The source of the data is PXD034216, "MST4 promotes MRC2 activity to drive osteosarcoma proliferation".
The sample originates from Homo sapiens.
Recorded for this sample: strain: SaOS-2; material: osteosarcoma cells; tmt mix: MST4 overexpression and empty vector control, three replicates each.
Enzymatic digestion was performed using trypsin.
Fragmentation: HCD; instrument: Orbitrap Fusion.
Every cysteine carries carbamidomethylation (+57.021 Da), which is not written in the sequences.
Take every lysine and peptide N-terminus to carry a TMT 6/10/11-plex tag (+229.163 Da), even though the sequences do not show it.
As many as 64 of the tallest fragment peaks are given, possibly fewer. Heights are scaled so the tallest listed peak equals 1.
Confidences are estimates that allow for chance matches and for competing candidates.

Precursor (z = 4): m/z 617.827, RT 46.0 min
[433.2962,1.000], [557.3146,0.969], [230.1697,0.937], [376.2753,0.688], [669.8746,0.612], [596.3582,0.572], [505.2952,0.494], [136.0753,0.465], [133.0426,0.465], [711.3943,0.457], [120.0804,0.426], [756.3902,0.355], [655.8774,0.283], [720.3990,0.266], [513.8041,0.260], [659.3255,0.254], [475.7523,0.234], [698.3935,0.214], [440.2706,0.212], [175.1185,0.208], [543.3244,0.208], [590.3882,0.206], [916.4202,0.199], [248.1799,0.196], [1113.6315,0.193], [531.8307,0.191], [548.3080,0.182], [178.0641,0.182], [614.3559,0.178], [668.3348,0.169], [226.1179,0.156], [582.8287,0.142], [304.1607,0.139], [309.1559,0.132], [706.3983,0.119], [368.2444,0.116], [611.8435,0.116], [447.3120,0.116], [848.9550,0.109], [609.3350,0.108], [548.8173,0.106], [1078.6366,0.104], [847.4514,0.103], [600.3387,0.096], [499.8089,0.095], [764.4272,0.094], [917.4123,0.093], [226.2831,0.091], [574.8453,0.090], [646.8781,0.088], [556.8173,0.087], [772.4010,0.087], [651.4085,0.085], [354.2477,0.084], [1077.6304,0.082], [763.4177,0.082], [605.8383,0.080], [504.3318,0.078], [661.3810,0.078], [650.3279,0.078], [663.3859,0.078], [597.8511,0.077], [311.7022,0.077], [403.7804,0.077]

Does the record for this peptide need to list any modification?
No reportable modification.

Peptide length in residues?
Peptide length = 14 residues.

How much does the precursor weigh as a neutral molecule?
Mass (neutral) 2467.279 Da, computed as (m/z − 1.00728) × 4.

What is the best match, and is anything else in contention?
KYEFSPQTLCCYGK - secure

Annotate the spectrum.
  120.08 immonium F
  133.04 immonium C(cam)
  136.08 immonium Y
  226.12 int PQ
  230.17 intact tag
  376.28 y1
  433.30 y2
  440.27 b3++
  505.30 b4-NH3++
  513.80 b4++
  557.31 b5++
  596.36 y3
  669.87 b7++
  711.39 b8-H2O++
  720.40 b8++
  756.39 y4
  916.42 y5
  1113.63 b5

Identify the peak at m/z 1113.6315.
You are looking at b5 at m/z 1113.6315, which corresponds to the first 5 residues (KYEFS), charge 1+.

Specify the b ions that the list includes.
b3, b4, b5, b7 and b8.